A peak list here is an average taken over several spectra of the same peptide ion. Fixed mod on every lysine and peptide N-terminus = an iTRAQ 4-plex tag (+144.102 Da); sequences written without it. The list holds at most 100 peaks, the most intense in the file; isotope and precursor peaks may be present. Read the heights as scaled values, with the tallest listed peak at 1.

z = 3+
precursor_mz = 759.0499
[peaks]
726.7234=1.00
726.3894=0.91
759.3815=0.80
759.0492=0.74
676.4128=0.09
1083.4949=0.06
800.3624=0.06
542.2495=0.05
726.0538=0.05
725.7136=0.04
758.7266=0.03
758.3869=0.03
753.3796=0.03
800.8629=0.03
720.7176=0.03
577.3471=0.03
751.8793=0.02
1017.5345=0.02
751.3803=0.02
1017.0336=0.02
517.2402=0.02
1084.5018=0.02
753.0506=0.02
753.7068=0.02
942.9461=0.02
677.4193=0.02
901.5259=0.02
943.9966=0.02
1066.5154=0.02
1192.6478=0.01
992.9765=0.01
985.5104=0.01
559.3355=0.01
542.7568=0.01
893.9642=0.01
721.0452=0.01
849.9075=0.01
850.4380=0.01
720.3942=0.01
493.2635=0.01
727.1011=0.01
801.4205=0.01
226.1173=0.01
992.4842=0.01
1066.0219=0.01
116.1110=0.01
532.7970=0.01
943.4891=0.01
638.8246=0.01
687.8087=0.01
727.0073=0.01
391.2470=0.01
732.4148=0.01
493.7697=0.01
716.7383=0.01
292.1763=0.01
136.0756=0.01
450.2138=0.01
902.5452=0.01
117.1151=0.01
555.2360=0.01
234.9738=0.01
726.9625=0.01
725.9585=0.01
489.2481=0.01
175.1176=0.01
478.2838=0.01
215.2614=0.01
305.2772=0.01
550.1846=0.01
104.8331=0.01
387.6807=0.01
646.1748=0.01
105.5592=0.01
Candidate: FVSVVPQYQPS[+79.9663]VSSAGSRR
Certainty: moderate
Other candidates: FVSVVPQYQPSVSSAGS[+79.9663]RR (very weak); FVSVVPQYQPSVSS[+79.9663]AGSRR (very weak); FVSVVPQYQPSVS[+79.9663]SAGSRR (very weak)
Fragment ions, assuming the first: 175.1176: y1 +R, 1083.4949: y10, 542.2495: y10²⁺, 687.8087: y12²⁺ +YQ, 800.3624: y14²⁺ +PQ, 849.9075: y15²⁺ +V, 942.9461: y17²⁺ +SV, 992.4842: y18²⁺ +V, 292.1763: b1 +F, 391.2470: b2 +V, 478.2838: b3 +S, 577.3471: b4 +V, 676.4128: b5 +V, 901.5259: b7 +PQ, 1192.6478: b9 +YQ, 985.5104: y10-H3PO4, 493.2635: y10-H3PO4²⁺, 638.8246: y12-H3PO4²⁺, 751.3803: y14-H3PO4²⁺, 850.4380: y16-H3PO4²⁺, 893.9642: y17-H3PO4²⁺, 943.4891: y18-H3PO4²⁺, 559.3355: b4-H2O, 726.3894: p-H3PO4³⁺, 753.0506: p-H2O³⁺, 753.3796: p-NH3³⁺, 759.0492: p³⁺, 226.1173: internal PQ, 517.2402: internal PQYQ, 136.0756: imm. Y, 116.1110: reporter, 117.1151: reporter, 493.7697: y10-H3PO4²⁺ isotope, 542.7568: y10²⁺ isotope, 677.4193: b5 isotope, 726.7234: p-H3PO4³⁺ isotope, 751.8793: y14-H3PO4²⁺ isotope, 753.7068: p-NH3³⁺ isotope, 759.3815: p³⁺ isotope, 800.8629: y14²⁺ isotope, 943.9966: y18-H3PO4²⁺ isotope, 992.9765: y18²⁺ isotope, 1084.5018: y10 isotope

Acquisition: Sample source (organism): Mus musculus. Dissociation method: HCD.